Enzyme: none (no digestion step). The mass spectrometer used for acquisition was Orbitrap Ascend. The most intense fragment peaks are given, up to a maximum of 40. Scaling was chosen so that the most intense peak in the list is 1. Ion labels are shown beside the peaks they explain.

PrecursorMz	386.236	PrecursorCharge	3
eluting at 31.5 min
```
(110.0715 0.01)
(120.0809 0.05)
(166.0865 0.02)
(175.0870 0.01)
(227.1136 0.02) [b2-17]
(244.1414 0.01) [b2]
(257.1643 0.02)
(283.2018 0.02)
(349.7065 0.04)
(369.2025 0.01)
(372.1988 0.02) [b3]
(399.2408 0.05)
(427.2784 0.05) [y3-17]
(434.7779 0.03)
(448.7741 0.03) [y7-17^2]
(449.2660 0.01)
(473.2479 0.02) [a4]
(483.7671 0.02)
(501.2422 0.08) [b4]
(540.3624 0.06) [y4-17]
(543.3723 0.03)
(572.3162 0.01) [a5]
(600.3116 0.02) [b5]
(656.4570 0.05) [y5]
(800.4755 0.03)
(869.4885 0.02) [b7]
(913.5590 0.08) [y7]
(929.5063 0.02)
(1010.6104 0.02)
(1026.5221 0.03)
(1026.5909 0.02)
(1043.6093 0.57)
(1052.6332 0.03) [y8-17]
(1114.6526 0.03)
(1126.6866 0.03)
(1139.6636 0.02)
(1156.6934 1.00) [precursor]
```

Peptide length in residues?
Length: 9 residues.

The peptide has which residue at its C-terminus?
That is leucine or isoleucine (L/I).

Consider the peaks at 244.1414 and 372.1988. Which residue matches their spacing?
Observed 128.0574, residue mass 128.0586, matched to glutamine (Q).

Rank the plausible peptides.
SRQEVIRRL (0.99)

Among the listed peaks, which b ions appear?
b2, b3, b4, b5 and b7.

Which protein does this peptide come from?
Pre-mRNA-splicing factor 18 (PRPF18, Q99633), residues 80 to 88.